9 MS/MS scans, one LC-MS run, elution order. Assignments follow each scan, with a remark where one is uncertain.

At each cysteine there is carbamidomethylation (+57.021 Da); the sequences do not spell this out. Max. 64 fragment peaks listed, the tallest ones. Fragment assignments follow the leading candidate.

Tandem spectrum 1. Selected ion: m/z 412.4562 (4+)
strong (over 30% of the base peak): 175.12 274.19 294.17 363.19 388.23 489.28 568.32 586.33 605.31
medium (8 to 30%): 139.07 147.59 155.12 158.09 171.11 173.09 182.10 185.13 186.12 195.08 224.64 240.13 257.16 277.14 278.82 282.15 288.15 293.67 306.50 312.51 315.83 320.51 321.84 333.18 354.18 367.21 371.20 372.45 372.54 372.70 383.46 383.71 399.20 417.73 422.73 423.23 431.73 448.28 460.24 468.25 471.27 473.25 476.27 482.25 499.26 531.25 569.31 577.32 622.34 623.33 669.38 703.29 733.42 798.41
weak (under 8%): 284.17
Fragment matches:
y1 +R	175.12
y2 +V	274.19
y3 +N	388.23
y4 +T	489.28
y5 +P	586.33
y5 2+	293.67
b2 +RH	294.17
b2 2+	147.59
b5 +S[+79.9663]IE	703.29
b8 2+ +KET	531.25
y1-NH3	158.09
y2-NH3	257.16
y3-NH3	371.20
y4-H2O	471.27
y5-H2O	568.32
y5-NH3	569.31
y7-H2O	798.41
b2-NH3	277.14
b2-NH3 2+	139.07
b3-H3PO4	363.19
b3-H3PO4 2+	182.10
b4-H3PO4	476.27
b5-H3PO4	605.31
b6-H3PO4	733.42
b6-H3PO4 2+	367.21
b7-H3PO4 2+	431.73
b8-H3PO4 2+	482.25
Peptide: RHS[+79.9663]IEKETPTNVR
Conf.: confident
PTMs: phosphorylation on S3
Calculated monoisotopic mass: 1645.7937 Da
Matched intensity: 61%

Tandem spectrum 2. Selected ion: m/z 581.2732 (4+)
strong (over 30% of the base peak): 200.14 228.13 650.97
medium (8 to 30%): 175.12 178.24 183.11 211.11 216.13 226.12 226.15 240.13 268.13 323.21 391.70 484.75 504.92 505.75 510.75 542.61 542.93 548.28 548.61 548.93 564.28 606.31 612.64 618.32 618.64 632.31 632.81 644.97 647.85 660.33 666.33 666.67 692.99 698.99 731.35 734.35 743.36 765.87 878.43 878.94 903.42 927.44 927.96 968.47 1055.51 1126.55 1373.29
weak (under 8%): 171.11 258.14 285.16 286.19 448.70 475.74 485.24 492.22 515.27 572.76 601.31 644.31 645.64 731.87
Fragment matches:
y5	606.31
y6 +H	743.36
y8 +PQ	968.47
y8 2+	484.75
y9 +S	1055.51
y10 +A	1126.55
y11 2+ +H	632.31
y13 2+ +PT	731.35
y16 2+ +PKS[+79.9663]	927.44
y17 3+ +P	650.97
y19 3+ +GS	698.99
b2 +NL	228.13
b3 +G	285.16
y2-H2O	258.14
y8-H2O 2+	475.74
y14-H3PO4 2+	765.87
y16-H3PO4 2+	878.43
b2-NH3	211.11
b3-NH3	268.13
b6-H2O	548.28
a2	200.14
LG internal	171.11
PQ internal	226.12
PK internal	226.15
PPK internal	323.21
y11 2+ isotope	632.81
Peptide: NLGSPPKS[+79.9663]PTHASPQHTQTEK
Conf.: leaning

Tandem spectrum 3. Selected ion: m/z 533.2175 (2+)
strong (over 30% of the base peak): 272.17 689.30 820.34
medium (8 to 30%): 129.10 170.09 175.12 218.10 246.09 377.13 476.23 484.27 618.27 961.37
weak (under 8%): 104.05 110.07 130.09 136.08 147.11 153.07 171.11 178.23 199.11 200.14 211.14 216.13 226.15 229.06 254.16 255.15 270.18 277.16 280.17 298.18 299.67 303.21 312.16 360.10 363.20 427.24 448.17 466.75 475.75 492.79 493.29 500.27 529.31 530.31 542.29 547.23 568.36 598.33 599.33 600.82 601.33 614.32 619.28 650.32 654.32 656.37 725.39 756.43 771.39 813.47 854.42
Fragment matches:
y1 +R	175.12
y2 +P	272.17
y4 +CD	547.23
y5 +A	618.27
y6 +A	689.30
y7 +M	820.34
b2 +NM	246.09
b3 +M	377.13
b4 +A	448.17
y2-H2O	254.16
y2-NH3	255.15
b2-NH3	229.06
b3-NH3	360.10
a2	218.10
imm(M)	104.05
Peptide: NMMAACDPR
Conf.: confident
PTMs: only the fixed ones
Calculated monoisotopic mass: 1064.4202 Da
Matched intensity: 54%

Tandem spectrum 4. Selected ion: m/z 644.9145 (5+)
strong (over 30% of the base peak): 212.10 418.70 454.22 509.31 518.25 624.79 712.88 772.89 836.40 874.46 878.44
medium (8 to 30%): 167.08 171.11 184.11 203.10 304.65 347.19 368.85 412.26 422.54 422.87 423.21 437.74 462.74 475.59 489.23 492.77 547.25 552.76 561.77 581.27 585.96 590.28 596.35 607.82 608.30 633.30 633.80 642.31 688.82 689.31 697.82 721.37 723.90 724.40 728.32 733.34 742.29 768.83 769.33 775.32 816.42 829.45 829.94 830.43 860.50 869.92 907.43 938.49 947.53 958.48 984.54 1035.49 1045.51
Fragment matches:
y4	412.26
y5 +P	509.31
y9	958.48
y10 +S	1045.51
y15 2+	772.89
y17 2+ +PN	878.44
y17 3+	585.96
b3 +REH	423.21
b5 2+ +AN	304.65
b6 +I	721.37
b7 +D	836.40
b7 2+	418.70
b8 +A	907.43
b8 2+	454.22
b9 +Q	1035.49
b9 2+	518.25
b10 2+ +S	561.77
b11 2+ +G	590.28
b12 2+ +S	633.80
b12 3+	422.87
b13 2+ +Q	697.82
b14 2+ +A	733.34
b14 3+	489.23
y9-H3PO4	860.50
y10-H3PO4	947.53
y15-H3PO4 2+	723.90
y17-H3PO4 2+	829.45
y17-NH3 2+	869.92
b3-H2O 2+	203.10
b11-H2O 2+	581.27
b12-H2O 2+	624.79
b13-H2O 2+	688.82
b13-NH3 2+	689.31
PN-CO internal	184.11
PN internal	212.10
Peptide: REHANIDAQSGSQAPNPSTTISPGKS[+79.9663]PPPAK
Conf.: fairly confident
Lower-ranked matches: REHANIDAQSGSQAPNPSTTIS[+79.9663]PGKSPPPAK (doubtful)
The site of the modification is ambiguous.
PTMs: phosphorylation on S26
Calculated monoisotopic mass: 3219.5310 Da
Matched intensity: 65%

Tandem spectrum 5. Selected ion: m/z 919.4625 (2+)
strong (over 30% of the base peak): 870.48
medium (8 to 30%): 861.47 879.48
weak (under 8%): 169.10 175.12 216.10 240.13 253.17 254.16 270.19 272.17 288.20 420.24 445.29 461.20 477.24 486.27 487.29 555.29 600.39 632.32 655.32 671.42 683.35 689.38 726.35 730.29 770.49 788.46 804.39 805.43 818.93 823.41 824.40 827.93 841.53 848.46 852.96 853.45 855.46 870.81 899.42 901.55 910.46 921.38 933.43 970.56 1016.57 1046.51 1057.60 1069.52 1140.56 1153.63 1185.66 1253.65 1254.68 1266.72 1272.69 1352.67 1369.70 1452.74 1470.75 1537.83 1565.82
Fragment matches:
y1 +R	175.12
y2 +I	288.20
y5 +IQA	600.39
y6 +A	671.42
y7 +V	770.49
y8 +A	841.53
y9 +E	970.56
y10 +S	1057.60
y11 +Q	1185.66
y12 +S[+79.9663]	1352.67
b2 +LR	270.19
b4 +TD	486.27
y12-H3PO4	1254.68
y13-H3PO4	1369.70
y14-H3PO4	1470.75
b2-NH3	253.17
b5-H3PO4	555.29
b6-H3PO4	683.35
b8-H3PO4	899.42
b11-H3PO4	1140.56
b12-H3PO4	1253.65
b14-H3PO4	1452.74
b15-H3PO4	1565.82
b15-H2O 2+	823.41
precursor-H3PO4 2+	870.48
precursor-H2O 2+	910.46
QS internal	216.10
Peptide: LRTDS[+79.9663]QSEAVAIQAIR
Conf.: confident
PTMs: phosphorylation on S5
Calculated monoisotopic mass: 1836.9095 Da
Matched intensity: 65%

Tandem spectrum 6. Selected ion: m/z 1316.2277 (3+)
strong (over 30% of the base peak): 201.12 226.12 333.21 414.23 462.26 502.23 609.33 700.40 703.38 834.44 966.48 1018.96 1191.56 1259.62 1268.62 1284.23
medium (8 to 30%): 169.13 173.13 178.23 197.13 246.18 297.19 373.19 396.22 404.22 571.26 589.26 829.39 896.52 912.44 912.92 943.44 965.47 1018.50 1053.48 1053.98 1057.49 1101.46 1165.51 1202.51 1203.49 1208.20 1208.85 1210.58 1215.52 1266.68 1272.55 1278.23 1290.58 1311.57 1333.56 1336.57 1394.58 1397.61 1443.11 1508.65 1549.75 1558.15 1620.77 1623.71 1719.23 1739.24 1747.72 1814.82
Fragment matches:
y2 +VK	246.18
y3 +S	333.21
y4 +E	462.26
y5 +F	609.33
y7 +PQ	834.44
y8 +M	965.47
y10 +PE	1191.56
y15	1747.72
b4	414.23
b10	1057.49
b4-H2O	396.22
a2	201.12
PQF internal	373.19
PQFE internal	502.23
PQFES internal	589.26
Peptide: DLKGPSSQEDESGGLEDSPDRGACST[+79.9663]PEMPQFESVK
Conf.: doubtful
Lower-ranked matches: DLKGPSSQEDESGGLEDS[+79.9663]PDRGACSTPEMPQFESVK (doubtful); DLKGPSSQEDES[+79.9663]GGLEDSPDRGACSTPEMPQFESVK (doubtful); DLKGPSSQEDESGGLEDSPDRGACS[+79.9663]TPEMPQFESVK (doubtful)
The site of the modification is ambiguous.

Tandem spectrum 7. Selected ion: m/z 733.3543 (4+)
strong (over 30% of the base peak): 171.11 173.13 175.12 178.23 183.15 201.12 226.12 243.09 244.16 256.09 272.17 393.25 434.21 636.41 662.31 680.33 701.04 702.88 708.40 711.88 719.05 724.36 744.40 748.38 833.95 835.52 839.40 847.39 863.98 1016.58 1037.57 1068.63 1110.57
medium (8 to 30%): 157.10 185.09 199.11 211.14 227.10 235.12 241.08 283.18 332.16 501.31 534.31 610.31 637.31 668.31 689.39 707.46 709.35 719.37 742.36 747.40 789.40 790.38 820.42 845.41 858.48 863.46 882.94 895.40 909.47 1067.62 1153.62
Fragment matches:
y1 +R	175.12
y4 +GMA	434.21
y6 +PM	662.31
y7 +Q	790.38
y8 +G	847.39
b6	636.41
b7 +A	707.46
b8 +Q	835.52
Peptide: GRIPIVAQNS[+79.9663]EEESPLSPVGQPMGMAR
Conf.: doubtful
Lower-ranked matches: GRIPIVAQNSEEES[+79.9663]PLSPVGQPMGMAR (doubtful); GRIPIVAQNSEEESPLS[+79.9663]PVGQPMGMAR (doubtful)
The site of the modification is ambiguous.

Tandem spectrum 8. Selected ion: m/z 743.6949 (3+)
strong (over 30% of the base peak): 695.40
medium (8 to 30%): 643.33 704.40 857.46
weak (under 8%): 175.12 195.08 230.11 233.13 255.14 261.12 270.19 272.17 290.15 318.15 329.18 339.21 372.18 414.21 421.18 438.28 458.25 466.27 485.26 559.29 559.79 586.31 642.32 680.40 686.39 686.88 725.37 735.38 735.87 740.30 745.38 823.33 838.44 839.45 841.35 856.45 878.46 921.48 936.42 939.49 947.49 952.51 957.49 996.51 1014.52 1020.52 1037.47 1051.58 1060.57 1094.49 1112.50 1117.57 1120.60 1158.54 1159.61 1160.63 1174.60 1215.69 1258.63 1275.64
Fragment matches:
y1 +R	175.12
y2 +P	272.17
y3 +W	458.25
y4 +Q	586.31
y5 +G	643.33
y7 +LT	857.46
y8 +Y	1020.52
y9 +P	1117.57
y9 2+	559.29
y10 +G	1174.60
y11 +T	1275.64
b6	740.30
b7 +T	841.35
b7 2+	421.18
b10 +ITG	1112.50
y2-NH3	255.14
y7-H2O	839.45
y11-NH3	1258.63
b4-H3PO4	414.21
b6-H3PO4	642.32
b7-H2O	823.33
b8-H3PO4	856.45
b8-H2O	936.42
b9-H3PO4	957.49
b9-H2O	1037.47
b10-H3PO4	1014.52
b10-H2O	1094.49
GPY internal	318.15
y9 2+ isotope	559.79
Peptide: RTSS[+79.9663]LDTITGPYLTGQWPR
Conf.: tentative
Lower-ranked matches: RTS[+79.9663]SLDTITGPYLTGQWPR (doubtful); RT[+79.9663]SSLDTITGPYLTGQWPR (doubtful)
The site of the modification is ambiguous.

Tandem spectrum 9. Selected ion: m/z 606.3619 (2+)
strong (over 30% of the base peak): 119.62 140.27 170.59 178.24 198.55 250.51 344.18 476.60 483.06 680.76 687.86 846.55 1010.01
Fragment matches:
y6	846.55
Peptide: LHDRIVFRR
Conf.: tentative

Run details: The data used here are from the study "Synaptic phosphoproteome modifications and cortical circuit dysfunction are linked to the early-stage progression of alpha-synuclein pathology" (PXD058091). The sample was prepared from Mus musculus. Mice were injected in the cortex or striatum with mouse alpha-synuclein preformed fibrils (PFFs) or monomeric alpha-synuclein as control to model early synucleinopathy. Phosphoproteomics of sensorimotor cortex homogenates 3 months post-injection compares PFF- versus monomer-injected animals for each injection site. Conditions of this sample: strain: C57; material: sensorimotor cortex homogenate; treatment: alpha-synuclein preformed fibrils; time: 3 months post-injection; extract: phosphopeptide enrichment (PolyMAC). The digest was prepared with trypsin. Which instrument and fragmentation? Orbitrap Fusion Lumos and HCD.